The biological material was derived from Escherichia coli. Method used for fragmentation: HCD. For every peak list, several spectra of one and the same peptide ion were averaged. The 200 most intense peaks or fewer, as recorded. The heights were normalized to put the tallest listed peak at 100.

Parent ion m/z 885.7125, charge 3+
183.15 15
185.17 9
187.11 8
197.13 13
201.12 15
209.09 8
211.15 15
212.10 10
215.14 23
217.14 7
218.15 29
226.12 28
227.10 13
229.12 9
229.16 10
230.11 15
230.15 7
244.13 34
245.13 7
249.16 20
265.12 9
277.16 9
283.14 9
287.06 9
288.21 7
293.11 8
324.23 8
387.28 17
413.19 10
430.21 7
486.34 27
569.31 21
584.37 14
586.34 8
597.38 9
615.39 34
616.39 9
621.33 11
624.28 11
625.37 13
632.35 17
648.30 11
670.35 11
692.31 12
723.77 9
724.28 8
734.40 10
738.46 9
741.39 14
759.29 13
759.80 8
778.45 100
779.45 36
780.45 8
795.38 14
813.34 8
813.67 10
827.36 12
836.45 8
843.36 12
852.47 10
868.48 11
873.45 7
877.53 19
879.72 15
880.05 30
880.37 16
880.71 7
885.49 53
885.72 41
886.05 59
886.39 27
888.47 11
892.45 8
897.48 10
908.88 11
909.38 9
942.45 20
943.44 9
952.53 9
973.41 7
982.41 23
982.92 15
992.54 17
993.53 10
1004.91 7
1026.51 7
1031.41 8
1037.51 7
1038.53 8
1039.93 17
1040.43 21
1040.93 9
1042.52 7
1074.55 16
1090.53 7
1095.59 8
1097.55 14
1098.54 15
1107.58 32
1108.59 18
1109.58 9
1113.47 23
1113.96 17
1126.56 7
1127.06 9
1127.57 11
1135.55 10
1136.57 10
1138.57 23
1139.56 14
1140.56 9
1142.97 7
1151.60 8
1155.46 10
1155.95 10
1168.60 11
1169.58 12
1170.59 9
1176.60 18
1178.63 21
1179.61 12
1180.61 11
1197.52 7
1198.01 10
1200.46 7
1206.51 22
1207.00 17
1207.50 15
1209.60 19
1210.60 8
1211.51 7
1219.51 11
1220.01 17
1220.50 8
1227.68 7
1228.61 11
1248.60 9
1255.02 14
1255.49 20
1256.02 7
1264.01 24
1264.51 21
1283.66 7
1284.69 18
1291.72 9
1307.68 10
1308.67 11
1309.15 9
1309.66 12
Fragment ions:
m/z 218.15: y2 +AK
m/z 648.30: y7
m/z 795.38: y8 +F
m/z 942.45: y9 +F
m/z 1138.57: y11 +PV
m/z 1209.60: y12 +A
m/z 827.36: y16^2+
m/z 908.88: y17^2+ +Y
m/z 982.41: y18^2+ +F
m/z 1039.93: y19^2+ +D
m/z 1113.47: y20^2+ +F
m/z 1206.51: y21^2+ +W
m/z 1264.01: y22^2+ +D
m/z 244.13: b2 +KD
m/z 430.21: b3 +W
m/z 692.31: b5 +FD
m/z 723.77: b11^2+
m/z 759.29: b12^2+ +A
m/z 1219.51: b21^2+
m/z 1255.02: b22^2+ +A
m/z 201.12: y2-17
m/z 973.41: y18-18^2+
m/z 1031.41: y19-17^2+
m/z 1197.52: y21-18^2+
m/z 1198.01: y21-17^2+
m/z 1255.49: y22-17^2+
m/z 226.12: b2-18
m/z 227.10: b2-17
m/z 413.19: b3-17
m/z 879.72: p-18^3+
m/z 880.05: p-17^3+
m/z 885.72: p^3+
m/z 245.13: b2 iso1
m/z 724.28: b11^2+ iso1
m/z 759.80: b12^2+ iso1
m/z 886.05: p^3+ iso1
m/z 886.39: p^3+ iso2
m/z 909.38: y17^2+ iso1
m/z 943.44: y9 iso1
m/z 982.92: y18^2+ iso1
m/z 1040.43: y19^2+ iso1
m/z 1040.93: y19^2+ iso2
m/z 1113.96: y20^2+ iso1
m/z 1139.56: y11 iso1
m/z 1140.56: y11 iso2
m/z 1207.00: y21^2+ iso1
m/z 1207.50: y21^2+ iso2
m/z 1210.60: y12 iso1
m/z 1220.01: b21^2+ iso1
m/z 1220.50: b21^2+ iso2
m/z 1264.51: y22^2+ iso1
Match: KDWFDFYGYADAPVFFGGNSDAK with a potassium ion in place of a proton (+37.956 Da); the site is not settled
Confidence in the match: 99%
Close rivals: none in contention
Protein match: Nucleoside-specific channel-forming protein Tsx (tsx, P0A927) | Location: 67-89